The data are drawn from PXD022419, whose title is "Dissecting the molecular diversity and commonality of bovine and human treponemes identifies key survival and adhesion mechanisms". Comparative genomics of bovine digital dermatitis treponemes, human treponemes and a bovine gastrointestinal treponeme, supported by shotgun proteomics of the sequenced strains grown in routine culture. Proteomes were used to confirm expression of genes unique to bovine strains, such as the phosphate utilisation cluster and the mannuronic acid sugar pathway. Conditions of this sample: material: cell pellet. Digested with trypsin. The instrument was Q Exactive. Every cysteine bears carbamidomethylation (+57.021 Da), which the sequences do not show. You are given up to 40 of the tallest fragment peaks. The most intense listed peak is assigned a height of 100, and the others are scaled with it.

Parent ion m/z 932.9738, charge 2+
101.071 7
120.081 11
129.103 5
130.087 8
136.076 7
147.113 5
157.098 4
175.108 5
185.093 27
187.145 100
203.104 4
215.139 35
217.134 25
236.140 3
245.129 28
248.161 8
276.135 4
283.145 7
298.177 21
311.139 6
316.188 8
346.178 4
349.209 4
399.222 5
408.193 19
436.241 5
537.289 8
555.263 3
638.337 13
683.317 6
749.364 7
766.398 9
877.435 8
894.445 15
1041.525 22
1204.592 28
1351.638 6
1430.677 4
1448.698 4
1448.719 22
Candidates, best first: {"TITTPFYFQQTTSTTK": "99%"}
Elemental formula: C85H129N19O28 | Monoisotopic mass: 1863.9254 Da | Error: +4.1 ppm | Share of listed intensity explained: 92% | Bonds covered: 13 of 15 | Protein match: Phenylalanine--tRNA ligase beta subunit (pheT, A0A0B7GSH2)
Identified fragments: immonium Q at 101.071; immonium F at 120.081; y1-H2O at 129.103; y1-NH3 at 130.087; immonium Y at 136.076; y1 at 147.113; int. TT-CO at 175.108; int. TT-H2O at 185.093; a2 at 187.145; int. TT at 203.104; b2 at 215.139; int. PF-CO at 217.134; int. PF at 245.129; y2 at 248.161; int. FQ at 276.135; int. FY-CO at 283.145; b3-H2O at 298.177; int. FY at 311.139; b3 at 316.188; int. TPF at 346.178; y3 at 349.209; b4-H2O at 399.222; int. PFY at 408.193; y4 at 436.241; y5 at 537.289; int. PFYF at 555.263; y6 at 638.337; int. PFYFQ at 683.317; y7-NH3 at 749.364; y7 at 766.398; y8-NH3 at 877.435; y8 at 894.445; y9 at 1041.525; y10 at 1204.592; y12 at 1448.698